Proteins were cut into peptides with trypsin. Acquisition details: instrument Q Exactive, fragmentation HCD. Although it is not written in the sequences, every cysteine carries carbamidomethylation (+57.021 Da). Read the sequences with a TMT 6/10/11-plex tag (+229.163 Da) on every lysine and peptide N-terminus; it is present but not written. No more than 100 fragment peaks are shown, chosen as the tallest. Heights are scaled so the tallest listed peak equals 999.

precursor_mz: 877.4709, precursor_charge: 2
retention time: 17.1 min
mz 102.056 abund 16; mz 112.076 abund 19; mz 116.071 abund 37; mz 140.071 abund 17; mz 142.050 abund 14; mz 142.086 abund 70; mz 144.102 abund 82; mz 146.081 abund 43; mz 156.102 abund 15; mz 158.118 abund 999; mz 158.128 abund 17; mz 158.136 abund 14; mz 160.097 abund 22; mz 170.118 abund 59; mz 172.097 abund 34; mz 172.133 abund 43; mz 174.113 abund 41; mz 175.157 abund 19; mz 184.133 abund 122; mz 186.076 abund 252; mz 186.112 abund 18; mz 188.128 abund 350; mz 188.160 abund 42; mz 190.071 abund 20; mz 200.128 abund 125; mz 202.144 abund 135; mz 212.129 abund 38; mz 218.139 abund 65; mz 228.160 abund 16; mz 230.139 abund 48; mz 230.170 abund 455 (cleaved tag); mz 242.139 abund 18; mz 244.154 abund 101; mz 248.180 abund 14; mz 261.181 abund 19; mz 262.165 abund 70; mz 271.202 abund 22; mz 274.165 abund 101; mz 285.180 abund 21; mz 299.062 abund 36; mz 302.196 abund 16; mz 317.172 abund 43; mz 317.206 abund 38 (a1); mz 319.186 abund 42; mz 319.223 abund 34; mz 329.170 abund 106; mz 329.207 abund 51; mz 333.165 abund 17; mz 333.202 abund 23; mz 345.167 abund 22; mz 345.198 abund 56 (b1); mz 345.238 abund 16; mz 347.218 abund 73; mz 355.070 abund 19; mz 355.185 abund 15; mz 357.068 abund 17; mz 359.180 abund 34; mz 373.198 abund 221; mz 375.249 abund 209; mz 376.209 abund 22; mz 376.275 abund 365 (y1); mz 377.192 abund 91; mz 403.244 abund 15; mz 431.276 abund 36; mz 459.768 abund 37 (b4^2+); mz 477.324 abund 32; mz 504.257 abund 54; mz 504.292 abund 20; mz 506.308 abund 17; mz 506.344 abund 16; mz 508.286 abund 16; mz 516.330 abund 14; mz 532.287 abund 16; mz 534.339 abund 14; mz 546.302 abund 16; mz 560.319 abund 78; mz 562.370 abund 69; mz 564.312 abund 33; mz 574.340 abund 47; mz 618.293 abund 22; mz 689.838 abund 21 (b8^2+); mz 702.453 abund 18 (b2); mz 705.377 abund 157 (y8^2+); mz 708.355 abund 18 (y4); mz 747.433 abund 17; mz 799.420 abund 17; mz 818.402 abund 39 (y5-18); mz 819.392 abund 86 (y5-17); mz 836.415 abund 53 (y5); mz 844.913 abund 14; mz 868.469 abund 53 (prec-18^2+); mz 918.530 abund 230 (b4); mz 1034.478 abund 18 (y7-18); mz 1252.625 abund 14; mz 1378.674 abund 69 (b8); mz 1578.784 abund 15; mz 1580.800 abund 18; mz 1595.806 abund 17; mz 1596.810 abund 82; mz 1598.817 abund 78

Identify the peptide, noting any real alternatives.
DKTDQGCDK
Conf.: 98%
Alternative assignments: n/a